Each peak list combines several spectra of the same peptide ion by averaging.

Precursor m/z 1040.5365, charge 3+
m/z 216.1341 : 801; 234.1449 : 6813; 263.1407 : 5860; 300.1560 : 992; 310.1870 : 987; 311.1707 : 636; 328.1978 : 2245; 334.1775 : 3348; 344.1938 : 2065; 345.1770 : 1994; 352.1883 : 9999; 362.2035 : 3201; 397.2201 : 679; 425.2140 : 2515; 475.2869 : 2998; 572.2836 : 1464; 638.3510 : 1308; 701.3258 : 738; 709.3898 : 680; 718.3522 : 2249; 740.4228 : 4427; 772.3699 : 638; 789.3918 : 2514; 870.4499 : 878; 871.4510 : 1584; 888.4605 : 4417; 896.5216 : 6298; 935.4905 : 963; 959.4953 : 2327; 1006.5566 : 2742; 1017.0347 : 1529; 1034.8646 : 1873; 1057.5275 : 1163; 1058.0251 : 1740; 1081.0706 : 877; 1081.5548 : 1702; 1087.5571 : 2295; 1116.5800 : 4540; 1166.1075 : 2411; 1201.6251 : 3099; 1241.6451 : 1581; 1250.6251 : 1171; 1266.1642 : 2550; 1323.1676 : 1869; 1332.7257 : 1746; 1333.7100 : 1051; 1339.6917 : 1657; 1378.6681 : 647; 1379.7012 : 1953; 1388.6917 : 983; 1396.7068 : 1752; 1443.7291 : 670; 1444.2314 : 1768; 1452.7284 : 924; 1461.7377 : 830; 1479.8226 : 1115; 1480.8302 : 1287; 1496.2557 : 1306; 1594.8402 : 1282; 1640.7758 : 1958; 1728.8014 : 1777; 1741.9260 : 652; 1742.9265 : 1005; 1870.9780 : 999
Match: KAQNFEAVAQYQFDFGLRPSLAYLQSK (0.99)
Modifications: none
Monoisotopic mass: 3118.5876 Da
Matched intensity: 74%
Backbone bonds with an ion: 19 of 26
Source protein: Outer membrane porin C (ompC, P06996)
Protein's organism: Escherichia coli
Order taken from the database: A2-Q3, F15-R18, P19-L21, S26-K27
Fragment matches:
- y2-H2O, 216.13
- y2, 234.14
- internal-EAV, 300.16
- b3-H2O, 310.19
- b3-NH3, 311.17
- b3, 328.20
- y3-H2O, 344.19
- y3-NH3, 345.18
- y3, 362.20
- b4-NH3, 425.21
- y4, 475.29
- b5-NH3, 572.28
- y5, 638.35
- b6-NH3, 701.33
- y6, 709.39
- b6, 718.35
- y13^2+, 740.42
- b7-NH3, 772.37
- b7, 789.39
- b8-H2O, 870.45
- y15^2+, 871.45
- b8, 888.46
- y16^2+, 935.49
- b9, 959.50
- y9, 1006.56
- y17^2+, 1017.03
- parent-NH3^3+, 1034.86
- b18^2+, 1057.53
- b18^2+ 13C, 1058.03
- y18^2+, 1081.07
- y18^2+ 13C, 1081.55
- b10, 1087.56
- y19^2+, 1116.58
- y20^2+, 1166.11
- y21^2+, 1201.63
- b22^2+, 1241.65
- b11, 1250.63
- y22^2+, 1266.16
- b23^2+, 1323.17
- y23^2+, 1339.69
- b12, 1378.67
- b24^2+, 1379.70
- y24^2+, 1396.71
- b25^2+, 1443.73
- b25^2+ 13C, 1444.23
- y13, 1479.82
- y13 13C, 1480.83
- y26^2+, 1496.26
- y14, 1594.84
- b14, 1640.78
- y15, 1741.93
- y15 13C, 1742.93

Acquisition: The biological source of the sample is Escherichia coli. The technique used to fragment the peptides was HCD.